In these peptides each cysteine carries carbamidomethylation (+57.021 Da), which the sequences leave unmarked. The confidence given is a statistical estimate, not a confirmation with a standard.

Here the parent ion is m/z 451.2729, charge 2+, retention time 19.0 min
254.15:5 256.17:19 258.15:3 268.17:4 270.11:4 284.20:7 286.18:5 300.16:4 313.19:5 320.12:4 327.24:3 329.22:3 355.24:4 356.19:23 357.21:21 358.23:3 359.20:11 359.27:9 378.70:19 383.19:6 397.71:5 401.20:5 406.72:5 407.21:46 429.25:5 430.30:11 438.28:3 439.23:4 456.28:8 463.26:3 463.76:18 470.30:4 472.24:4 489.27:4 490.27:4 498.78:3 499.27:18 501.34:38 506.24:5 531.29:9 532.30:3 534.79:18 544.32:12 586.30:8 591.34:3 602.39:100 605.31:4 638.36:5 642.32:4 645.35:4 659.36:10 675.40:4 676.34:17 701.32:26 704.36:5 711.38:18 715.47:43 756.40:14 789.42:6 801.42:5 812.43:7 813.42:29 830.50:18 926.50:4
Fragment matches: 359.27 y3 +LVK, 430.30 y4 +A, 501.34 y5 +A, 602.39 y6 +T, 715.47 y7 +I, 300.16 b3 +[Acetyl]-SGI, 401.20 b4 +T, 472.24 b5 +A, 383.19 b4-H2O, 256.17 internal AAL, 268.17 internal ITA-H2O, 284.20 internal ALV, 286.18 internal ITA, 357.21 internal ITAA
Top hit: [Acetyl]-SGITAALVK
Confidence: high, 98%
Other possibilities: nothing close
Mods: acetylation on the N-terminus | Monoisotopic mass: 900.5280 Da | Cleavages seen: 5 of 8 | Precursor neutral mass: 900.531 Da

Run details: The enzyme used for digestion was trypsin. MS2 spectra: HCD, acquired on Orbitrap Exploris 480.